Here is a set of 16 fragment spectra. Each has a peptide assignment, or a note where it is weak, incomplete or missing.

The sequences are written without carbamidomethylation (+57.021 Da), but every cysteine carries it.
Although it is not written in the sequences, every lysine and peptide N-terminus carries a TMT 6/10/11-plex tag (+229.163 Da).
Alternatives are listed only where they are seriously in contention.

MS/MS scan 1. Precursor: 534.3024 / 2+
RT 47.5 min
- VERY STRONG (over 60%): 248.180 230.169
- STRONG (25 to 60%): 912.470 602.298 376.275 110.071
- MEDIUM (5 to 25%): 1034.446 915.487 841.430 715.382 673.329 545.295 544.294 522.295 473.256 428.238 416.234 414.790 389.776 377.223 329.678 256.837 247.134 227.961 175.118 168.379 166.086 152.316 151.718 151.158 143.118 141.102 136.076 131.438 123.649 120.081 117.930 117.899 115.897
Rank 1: no reliable match

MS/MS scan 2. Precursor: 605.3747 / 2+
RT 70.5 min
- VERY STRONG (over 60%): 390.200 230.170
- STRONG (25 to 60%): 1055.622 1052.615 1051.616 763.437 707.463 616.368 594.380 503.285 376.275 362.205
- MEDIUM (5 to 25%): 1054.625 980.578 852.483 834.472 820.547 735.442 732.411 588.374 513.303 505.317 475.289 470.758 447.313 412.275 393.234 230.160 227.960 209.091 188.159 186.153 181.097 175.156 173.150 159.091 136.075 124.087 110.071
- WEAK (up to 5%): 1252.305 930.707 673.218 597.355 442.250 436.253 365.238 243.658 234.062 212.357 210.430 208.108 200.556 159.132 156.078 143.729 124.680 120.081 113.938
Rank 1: unidentified

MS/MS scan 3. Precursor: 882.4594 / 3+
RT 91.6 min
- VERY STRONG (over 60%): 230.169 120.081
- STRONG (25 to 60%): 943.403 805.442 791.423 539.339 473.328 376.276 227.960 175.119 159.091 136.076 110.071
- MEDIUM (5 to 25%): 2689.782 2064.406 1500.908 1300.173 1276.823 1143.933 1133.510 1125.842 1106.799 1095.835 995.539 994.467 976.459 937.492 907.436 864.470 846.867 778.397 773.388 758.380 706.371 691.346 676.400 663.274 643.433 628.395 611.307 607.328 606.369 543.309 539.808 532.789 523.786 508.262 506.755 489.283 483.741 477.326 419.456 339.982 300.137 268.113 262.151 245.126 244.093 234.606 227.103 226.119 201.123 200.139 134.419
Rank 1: YDVGGGESFGTLSELIDHYK - probable, 90%
Mods: only the fixed ones
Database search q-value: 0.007
Order taken from the database: Y1-D2, F9-I16
Interpreted peaks: immonium H (110.071); immonium F (120.081); immonium Y (136.076); cleaved tag (230.169); int(GGE) (244.093); y1 (376.276); b2 (508.262); y2 (539.339); b3 (607.328); y3 (676.400); b6 (778.397); y4 (791.423); b7 (907.436); b8-H2O (976.459); b8 (994.467)

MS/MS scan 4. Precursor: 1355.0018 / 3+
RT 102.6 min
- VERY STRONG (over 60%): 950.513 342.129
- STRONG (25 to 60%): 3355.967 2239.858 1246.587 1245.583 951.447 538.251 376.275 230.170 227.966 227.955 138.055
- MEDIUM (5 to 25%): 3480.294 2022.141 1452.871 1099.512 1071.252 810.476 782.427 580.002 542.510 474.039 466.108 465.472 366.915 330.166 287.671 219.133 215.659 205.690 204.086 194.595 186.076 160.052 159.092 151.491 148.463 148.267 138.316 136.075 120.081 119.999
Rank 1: no reliable match

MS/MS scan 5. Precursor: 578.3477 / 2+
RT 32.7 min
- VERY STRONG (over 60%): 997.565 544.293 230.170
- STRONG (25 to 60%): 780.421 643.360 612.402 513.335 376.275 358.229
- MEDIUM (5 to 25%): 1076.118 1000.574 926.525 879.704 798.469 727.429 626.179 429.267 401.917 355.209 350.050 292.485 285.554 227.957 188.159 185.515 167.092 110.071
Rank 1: no peptide assigned

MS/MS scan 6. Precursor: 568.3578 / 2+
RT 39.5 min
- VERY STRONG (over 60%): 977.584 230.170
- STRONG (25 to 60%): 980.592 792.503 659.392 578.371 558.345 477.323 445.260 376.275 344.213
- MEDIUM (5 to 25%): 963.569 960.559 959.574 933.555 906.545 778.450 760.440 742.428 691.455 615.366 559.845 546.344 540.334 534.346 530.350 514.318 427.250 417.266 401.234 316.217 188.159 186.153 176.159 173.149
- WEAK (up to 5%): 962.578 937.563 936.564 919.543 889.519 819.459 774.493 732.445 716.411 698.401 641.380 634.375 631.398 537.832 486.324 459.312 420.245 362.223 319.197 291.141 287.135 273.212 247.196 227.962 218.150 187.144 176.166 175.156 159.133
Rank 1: no confident match

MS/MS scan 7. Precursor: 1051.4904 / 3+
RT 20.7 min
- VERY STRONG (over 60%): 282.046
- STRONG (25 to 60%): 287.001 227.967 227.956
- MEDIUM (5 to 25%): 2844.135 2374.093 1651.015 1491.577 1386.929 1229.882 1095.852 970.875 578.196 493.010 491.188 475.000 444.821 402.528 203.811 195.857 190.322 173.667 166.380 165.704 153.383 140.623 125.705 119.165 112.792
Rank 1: no reliable match

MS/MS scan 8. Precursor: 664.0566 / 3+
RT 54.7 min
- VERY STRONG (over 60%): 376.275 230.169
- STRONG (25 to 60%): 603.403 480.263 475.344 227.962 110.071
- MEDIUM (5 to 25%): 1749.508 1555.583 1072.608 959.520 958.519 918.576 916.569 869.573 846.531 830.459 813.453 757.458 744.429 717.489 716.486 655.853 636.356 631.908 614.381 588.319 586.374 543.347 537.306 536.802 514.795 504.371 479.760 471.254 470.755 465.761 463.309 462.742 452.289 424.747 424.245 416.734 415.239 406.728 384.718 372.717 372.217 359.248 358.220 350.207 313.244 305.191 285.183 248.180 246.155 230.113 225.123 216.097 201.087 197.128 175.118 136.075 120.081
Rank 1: unknown

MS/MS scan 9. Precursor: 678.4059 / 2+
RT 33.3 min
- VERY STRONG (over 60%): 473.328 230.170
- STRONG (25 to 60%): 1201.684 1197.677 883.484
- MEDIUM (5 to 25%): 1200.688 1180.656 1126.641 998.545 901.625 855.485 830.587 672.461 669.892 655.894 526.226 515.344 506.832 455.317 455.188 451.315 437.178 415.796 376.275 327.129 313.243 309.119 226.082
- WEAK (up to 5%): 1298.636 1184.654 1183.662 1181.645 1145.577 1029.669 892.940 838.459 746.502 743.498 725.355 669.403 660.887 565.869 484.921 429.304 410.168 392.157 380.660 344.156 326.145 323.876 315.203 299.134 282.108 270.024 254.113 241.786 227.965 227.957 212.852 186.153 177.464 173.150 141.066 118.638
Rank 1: unknown

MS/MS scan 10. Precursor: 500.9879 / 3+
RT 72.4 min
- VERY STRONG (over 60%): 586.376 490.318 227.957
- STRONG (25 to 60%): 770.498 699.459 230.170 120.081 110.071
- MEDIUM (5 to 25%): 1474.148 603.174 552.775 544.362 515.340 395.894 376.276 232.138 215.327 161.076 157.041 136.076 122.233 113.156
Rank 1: LATALAQINK - confident, 98%
Mods: only the fixed ones
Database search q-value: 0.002
Order taken from the database: L1-T3, Q7-I8
Interpreted peaks: cleaved tag (230.170); y1 (376.276); y2 (490.318); b3 (515.340); b4 (586.376); b5 (699.459); b6 (770.498)

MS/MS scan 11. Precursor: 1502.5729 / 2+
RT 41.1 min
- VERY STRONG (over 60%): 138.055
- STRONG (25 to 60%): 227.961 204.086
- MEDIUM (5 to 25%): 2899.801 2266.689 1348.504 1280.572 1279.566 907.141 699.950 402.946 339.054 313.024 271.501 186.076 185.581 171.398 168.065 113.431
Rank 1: none found

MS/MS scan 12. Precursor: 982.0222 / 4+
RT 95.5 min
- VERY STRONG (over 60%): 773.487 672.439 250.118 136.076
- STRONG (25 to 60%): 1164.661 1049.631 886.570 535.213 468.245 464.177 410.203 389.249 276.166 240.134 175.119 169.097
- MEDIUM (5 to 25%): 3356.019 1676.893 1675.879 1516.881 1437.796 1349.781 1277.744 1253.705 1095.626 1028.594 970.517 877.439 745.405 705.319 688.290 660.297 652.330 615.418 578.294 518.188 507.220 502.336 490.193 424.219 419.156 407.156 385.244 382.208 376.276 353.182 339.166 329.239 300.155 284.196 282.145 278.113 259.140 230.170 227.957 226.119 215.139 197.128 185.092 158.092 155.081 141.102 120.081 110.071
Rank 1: unknown

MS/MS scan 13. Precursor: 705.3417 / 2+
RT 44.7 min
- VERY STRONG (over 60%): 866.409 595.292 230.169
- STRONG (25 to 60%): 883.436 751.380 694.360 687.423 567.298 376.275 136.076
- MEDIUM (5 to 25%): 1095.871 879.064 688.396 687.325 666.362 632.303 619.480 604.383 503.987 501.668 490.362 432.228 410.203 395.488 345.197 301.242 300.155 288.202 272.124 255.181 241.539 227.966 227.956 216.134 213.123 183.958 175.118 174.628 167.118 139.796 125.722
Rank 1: no confident match

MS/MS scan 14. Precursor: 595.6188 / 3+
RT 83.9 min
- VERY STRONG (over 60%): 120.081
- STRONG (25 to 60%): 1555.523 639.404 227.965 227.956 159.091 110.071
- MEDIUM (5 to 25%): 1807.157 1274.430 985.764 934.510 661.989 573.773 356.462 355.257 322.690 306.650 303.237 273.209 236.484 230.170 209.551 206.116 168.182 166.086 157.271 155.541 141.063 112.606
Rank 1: unknown

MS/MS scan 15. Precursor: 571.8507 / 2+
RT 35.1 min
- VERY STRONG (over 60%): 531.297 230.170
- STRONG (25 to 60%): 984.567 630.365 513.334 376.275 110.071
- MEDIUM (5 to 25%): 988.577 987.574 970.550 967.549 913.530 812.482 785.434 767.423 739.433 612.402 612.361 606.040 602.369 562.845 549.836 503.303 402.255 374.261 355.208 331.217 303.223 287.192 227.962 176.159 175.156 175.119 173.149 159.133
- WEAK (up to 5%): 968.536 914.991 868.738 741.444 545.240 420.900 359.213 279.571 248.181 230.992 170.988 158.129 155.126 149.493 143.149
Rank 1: none found

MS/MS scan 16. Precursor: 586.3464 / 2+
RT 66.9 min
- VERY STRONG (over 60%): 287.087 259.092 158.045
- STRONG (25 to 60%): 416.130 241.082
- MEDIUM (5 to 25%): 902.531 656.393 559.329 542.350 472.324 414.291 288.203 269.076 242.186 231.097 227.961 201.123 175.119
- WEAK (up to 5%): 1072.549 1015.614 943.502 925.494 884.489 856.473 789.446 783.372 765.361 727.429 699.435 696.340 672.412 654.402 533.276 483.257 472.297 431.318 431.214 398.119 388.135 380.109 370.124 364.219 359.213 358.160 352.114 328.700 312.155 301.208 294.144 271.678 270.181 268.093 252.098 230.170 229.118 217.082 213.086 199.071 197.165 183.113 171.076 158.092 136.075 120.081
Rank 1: EISIPDLR - probable, 85%
Mods: only the fixed ones
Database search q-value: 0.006
Order taken from the database: P5-D6
Interpreted peaks: y1-NH3 (158.092); y1 (175.119); cleaved tag (230.170); y2 (288.203); b1 (359.213); b2 (472.297); y4-NH3 (483.257); b3 (559.329); b4-H2O (654.402); b4 (672.412); b6 (884.489)

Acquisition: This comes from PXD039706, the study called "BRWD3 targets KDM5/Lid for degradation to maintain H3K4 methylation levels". The biological source of the sample is Drosophila melanogaster. Digestion protease: trypsin. Acquisition: HCD on Orbitrap Fusion.